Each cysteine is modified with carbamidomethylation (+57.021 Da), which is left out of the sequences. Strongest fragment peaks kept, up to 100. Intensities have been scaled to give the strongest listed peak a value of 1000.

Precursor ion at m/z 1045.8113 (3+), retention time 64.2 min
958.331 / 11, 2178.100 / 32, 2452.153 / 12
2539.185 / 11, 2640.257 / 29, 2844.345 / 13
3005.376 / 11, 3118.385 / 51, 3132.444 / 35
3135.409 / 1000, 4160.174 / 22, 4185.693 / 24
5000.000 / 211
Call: MCGFTSCNPLDTNSSFLIENKDDDVKK (weak)
Measured neutral mass: 3134.412 Da
Assigned peaks: 958.33 b8; 2178.10 y19; 2452.15 y21; 2539.19 y22; 2640.26 y23; 2844.35 y25; 3135.41 parent

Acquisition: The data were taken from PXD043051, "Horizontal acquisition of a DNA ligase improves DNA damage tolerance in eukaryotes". The sample was obtained from Adineta vaga. The sample: material: whole animal soluble protein extract. Cleavage enzyme: trypsin. Measurements were performed with timsTOF Pro as the instrument.